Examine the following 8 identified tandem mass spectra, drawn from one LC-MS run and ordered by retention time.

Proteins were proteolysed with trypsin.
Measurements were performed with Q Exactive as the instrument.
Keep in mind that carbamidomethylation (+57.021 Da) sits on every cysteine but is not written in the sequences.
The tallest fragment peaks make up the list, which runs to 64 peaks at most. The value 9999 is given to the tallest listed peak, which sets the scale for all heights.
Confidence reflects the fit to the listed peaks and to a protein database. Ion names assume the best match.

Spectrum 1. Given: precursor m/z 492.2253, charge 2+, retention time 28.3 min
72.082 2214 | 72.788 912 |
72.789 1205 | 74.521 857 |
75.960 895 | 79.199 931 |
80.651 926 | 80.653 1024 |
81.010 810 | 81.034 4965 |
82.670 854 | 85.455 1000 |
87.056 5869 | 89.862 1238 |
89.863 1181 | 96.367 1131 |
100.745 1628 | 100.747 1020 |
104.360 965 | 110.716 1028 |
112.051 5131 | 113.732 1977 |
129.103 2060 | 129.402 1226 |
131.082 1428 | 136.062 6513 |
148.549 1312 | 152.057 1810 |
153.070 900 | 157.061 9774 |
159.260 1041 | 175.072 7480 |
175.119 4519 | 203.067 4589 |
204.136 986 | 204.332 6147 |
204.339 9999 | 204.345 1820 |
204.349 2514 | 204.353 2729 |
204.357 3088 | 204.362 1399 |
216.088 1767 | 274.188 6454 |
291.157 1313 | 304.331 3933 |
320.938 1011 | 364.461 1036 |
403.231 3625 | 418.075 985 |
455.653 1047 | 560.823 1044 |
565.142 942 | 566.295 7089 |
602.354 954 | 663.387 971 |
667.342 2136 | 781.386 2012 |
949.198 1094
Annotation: 175.072 [a2]; 566.295 [y4]; 274.188 [y2]; 87.056 [Imm-N]; 203.067 [b2]; 175.119 [y1]; 403.231 [y3]; 72.082 [Imm-V]; 667.342 [y5]; 781.386 [y6]
Ranked matches:
1. SDNTYEVR (secure, 99%)
Neutral mass: 982.436 Da

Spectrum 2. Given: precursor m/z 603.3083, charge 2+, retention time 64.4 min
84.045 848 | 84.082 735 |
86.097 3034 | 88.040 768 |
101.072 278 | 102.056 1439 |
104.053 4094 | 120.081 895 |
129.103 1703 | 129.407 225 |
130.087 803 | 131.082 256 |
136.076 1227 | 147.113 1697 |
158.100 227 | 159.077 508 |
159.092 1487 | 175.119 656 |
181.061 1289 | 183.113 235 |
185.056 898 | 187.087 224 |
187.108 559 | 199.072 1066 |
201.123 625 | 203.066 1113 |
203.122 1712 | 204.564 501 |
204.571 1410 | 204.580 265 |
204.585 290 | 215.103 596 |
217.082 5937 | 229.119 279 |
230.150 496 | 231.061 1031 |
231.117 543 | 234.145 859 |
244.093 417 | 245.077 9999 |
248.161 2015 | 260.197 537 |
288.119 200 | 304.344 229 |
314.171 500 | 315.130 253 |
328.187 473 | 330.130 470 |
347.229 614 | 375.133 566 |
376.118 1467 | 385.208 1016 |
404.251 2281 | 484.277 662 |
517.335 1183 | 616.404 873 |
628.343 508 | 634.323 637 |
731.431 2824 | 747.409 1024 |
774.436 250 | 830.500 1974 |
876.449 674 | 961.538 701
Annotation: 245.077 [b2]; 217.082 [a2]; 104.053 [Imm-M]; 86.097 [Imm-L/I]; 731.431 [y7]; 404.251 [y4]; 248.161 [y2]; 830.500 [y8]; 203.122 [internal-MV-CO]; 129.103 [y1-H2O]; 147.113 [y1]; 376.118 [b3]; 102.056 [Imm-E]; 517.335 [y5]; 385.208 [internal-DVIG]; 616.404 [y6]; 84.045 [Imm-E-H2O]; 130.087 [y1-NH3]; 88.040 [a1]; 84.082 [Imm-K-NH3]; 961.538 [y9]; 201.123 [internal-VT]; 347.229 [y3]; 215.103 [internal-VD]; 187.108 [internal-VD-CO]; 231.117 [internal-MV]; 314.171 [internal-VDV]; 230.150 [y2-H2O]; 328.187 [internal-DVI]; 183.113 [internal-VT-H2O]
Ranked matches:
1. DEMVDVIGVTK (secure, 99%)
Neutral mass: 1204.602 Da

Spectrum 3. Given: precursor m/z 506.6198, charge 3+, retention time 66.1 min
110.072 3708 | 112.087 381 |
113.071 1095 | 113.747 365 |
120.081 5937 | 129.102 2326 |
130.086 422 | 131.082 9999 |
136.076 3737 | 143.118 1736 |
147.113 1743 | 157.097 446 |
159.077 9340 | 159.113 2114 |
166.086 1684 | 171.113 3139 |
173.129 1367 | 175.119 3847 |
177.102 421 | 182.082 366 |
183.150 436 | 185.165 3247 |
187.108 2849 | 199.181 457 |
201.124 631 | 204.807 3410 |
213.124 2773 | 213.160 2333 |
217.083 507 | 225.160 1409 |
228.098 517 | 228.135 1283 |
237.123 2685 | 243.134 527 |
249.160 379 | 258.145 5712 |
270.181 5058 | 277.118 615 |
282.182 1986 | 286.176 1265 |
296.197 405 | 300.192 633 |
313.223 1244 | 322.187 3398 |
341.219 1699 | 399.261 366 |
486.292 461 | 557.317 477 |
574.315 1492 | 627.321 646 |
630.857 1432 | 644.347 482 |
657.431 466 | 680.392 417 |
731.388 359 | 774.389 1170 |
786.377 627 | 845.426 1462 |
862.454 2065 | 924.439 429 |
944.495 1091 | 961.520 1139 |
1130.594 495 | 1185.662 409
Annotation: 131.082 [a2]; 159.077 [b2]; 120.081 [Imm-F]; 258.145 [b3]; 270.181 [internal-VVA]; 175.119 [y1]; 185.165 [internal-VL-CO]; 171.113 [internal-AV]; 187.108 [internal-SV]; 213.160 [internal-VL]; 159.113 [internal-SV-CO]; 862.454 [y7]; 282.182 [internal-VLS-H2O]; 143.118 [internal-AV-CO]; 574.315 [y10(2+)]; 845.426 [y7-NH3]; 630.857 [y11(2+)]; 173.129 [internal-LS-CO]; 286.176 [internal-SVV]; 774.389 [y6-NH3]; 944.495 [y8-NH3]; 627.321 [y5-NH3]; 300.192 [internal-VLS]; 201.124 [internal-LS]; 1130.594 [y10-NH3]; 644.347 [y5]; 557.317 [y4]; 680.392 [y12(2+)]; 112.087 [Imm-R-NH3]; 399.261 [internal-VLSV]
Ranked matches:
1. SAVLSVVAFSPRER (secure, 99%)
Neutral mass: 1516.838 Da

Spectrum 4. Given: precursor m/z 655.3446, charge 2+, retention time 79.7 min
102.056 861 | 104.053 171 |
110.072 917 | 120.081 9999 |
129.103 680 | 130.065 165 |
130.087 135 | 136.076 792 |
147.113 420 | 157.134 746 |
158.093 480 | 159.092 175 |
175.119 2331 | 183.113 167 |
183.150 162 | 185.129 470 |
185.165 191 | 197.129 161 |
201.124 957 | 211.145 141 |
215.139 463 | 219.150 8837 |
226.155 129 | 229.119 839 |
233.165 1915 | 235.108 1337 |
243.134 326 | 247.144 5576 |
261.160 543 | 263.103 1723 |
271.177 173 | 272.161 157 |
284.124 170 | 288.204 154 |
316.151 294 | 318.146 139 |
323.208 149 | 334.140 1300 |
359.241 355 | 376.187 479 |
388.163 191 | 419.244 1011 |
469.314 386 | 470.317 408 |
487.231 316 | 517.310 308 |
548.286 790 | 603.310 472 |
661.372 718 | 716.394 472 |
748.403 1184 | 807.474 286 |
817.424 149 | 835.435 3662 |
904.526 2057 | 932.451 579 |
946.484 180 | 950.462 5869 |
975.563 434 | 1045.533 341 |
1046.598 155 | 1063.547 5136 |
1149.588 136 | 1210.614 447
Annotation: 120.081 [Imm-F]; 219.150 [a2]; 950.462 [y8]; 247.144 [b2]; 1063.547 [y9]; 835.435 [y7]; 175.119 [y1]; 233.165 [internal-FI-CO]; 748.403 [y6]; 419.244 [y3]; 201.124 [internal-SI]; 102.056 [Imm-E]; 229.119 [internal-ID]; 548.286 [y4]; 661.372 [y5]; 932.451 [y8-H2O]; 261.160 [internal-FI]; 158.093 [y1-NH3]; 376.187 [internal-FID]; 215.139 [internal-IE-CO]; 1210.614 [y10]; 1045.533 [y9-H2O]; 243.134 [internal-IE]; 316.151 [internal-IDS]; 271.177 [y2-NH3]; 104.053 [Imm-M]; 183.113 [internal-SI-H2O]; 288.204 [y2]; 817.424 [y7-H2O]
Ranked matches:
1. VFIDSSIEMLR (secure, 99%)
Neutral mass: 1308.675 Da

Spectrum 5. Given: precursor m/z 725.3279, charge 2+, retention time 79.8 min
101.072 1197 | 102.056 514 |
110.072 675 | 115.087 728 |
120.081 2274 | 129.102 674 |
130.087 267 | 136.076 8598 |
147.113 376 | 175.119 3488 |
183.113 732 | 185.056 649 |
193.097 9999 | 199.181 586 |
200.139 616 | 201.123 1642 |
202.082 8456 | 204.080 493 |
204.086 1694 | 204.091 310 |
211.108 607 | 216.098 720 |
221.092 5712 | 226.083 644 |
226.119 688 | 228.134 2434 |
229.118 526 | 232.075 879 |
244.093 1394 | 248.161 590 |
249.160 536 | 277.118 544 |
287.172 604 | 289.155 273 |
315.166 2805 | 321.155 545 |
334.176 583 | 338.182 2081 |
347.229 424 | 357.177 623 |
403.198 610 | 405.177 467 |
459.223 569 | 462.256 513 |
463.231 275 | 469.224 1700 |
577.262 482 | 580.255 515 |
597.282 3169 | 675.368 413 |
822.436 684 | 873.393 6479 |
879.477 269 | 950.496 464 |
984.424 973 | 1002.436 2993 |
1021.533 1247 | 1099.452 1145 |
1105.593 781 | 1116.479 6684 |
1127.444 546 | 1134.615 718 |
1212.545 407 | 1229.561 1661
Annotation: 193.097 [a2]; 136.076 [Imm-Y]; 1116.479 [y8]; 873.393 [y6]; 221.092 [b2]; 175.119 [y1]; 597.282 [y4]; 1002.436 [y7]; 228.134 [internal-LN]; 120.081 [Imm-F]; 338.182 [y2]; 469.224 [y3]; 1229.561 [y9]; 244.093 [internal-NE]; 101.072 [Imm-Q]; 1099.452 [y8-NH3]; 984.424 [y7-H2O]; 216.098 [internal-NE-CO]; 226.083 [internal-NE-H2O]; 357.177 [internal-LNE]; 200.139 [internal-LN-CO]; 334.176 [b3]; 321.155 [y2-NH3]; 277.118 [internal-EF]; 580.255 [y4-NH3]; 102.056 [Imm-E]; 577.262 [b5]; 405.177 [internal-FEQ]; 1212.545 [y9-NH3]
Ranked matches:
1. GYLNEFEQMYR (secure, 99%)
Neutral mass: 1448.641 Da

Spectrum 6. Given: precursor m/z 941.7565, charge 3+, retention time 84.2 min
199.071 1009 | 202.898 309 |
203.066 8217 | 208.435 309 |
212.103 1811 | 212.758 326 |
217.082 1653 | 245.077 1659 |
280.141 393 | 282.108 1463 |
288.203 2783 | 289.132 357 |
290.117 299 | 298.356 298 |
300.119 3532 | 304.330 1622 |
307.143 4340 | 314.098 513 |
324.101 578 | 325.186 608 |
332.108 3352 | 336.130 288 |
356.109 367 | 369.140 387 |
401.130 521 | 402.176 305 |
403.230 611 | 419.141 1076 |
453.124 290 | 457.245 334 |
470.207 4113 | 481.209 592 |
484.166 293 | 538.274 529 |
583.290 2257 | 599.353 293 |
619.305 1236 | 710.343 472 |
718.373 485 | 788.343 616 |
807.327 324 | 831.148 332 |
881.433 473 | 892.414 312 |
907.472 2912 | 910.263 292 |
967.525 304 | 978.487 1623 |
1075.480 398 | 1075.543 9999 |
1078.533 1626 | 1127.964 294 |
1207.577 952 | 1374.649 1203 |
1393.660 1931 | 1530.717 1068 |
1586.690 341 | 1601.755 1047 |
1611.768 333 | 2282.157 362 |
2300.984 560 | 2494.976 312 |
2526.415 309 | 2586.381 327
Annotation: 203.066 [b2]; 307.143 [y2]; 470.207 [y3]; 332.108 [b3]; 907.472 [y7]; 583.290 [y4]; 1393.660 [y11]; 212.103 [internal-NP]; 245.077 [internal-DE]; 217.082 [internal-ES]; 1078.533 [y9]; 419.141 [b4]; 1530.717 [y12]; 1601.755 [y13]; 199.071 [internal-ES-H2O]; 1207.577 [y10]; 325.186 [internal-PNI]; 324.101 [internal-YC]; 401.130 [b4-H2O]; 314.098 [b3-H2O]; 280.141 [internal-AAH]; 289.132 [y2-H2O]; 402.176 [internal-TNW]; 290.117 [y2-NH3]
Ranked matches:
1. SDESSTNWMLAAHWEGNPNIIYCK (secure, 99%)
Neutral mass: 2822.248 Da

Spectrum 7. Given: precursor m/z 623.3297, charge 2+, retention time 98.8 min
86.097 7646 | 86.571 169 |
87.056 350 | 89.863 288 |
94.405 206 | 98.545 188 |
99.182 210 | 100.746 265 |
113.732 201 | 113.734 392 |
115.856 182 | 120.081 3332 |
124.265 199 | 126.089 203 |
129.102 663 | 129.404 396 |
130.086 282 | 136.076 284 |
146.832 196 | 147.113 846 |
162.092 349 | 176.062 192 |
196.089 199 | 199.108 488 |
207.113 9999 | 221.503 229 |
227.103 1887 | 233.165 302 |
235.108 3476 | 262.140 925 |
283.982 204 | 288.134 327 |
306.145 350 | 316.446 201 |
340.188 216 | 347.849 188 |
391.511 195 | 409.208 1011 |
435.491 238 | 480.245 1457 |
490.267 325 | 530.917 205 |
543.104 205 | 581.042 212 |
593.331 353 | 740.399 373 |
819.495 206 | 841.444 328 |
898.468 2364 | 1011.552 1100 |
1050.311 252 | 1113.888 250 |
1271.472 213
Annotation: 207.113 [a2]; 86.097 [Imm-L/I]; 235.108 [b2]; 120.081 [Imm-F]; 898.468 [y8]; 480.245 [y4]; 1011.552 [y9]; 409.208 [y3]; 262.140 [y2]; 147.113 [y1]; 129.102 [y1-H2O]; 740.399 [y6]; 593.331 [y5]; 306.145 [internal-GTF]; 841.444 [y7]; 288.134 [internal-GTF-H2O]; 130.086 [y1-NH3]
Ranked matches:
1. SFIGTFLAFDK (secure, 99%)
Neutral mass: 1244.645 Da

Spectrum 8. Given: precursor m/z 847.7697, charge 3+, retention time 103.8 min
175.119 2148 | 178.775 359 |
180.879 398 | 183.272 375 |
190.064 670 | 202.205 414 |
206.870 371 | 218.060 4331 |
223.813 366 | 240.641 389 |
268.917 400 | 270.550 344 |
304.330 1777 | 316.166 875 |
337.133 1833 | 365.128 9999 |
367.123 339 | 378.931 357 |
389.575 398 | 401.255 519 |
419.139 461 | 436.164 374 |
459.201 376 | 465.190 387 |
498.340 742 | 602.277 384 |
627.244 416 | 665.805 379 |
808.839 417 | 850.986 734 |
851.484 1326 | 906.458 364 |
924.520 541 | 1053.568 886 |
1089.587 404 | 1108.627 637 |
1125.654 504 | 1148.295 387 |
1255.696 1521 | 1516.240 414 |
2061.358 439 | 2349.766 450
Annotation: 365.128 [b3]; 218.060 [b2]; 175.119 [y1]; 337.133 [a3]; 1255.696 [y11-NH3]; 851.484 [y15(2+) M+1]; 1053.568 [y19(2+)]; 316.166 [internal-FPA]; 498.340 [y4]; 850.986 [y15(2+)]; 190.064 [a2]; 1108.627 [y10-NH3]; 924.520 [y16(2+)]; 1125.654 [y10]; 436.164 [b4]
Ranked matches:
1. CGFAGSNFPAFIFPSMVGRPIIR (probable, 90%)
Neutral mass: 2540.287 Da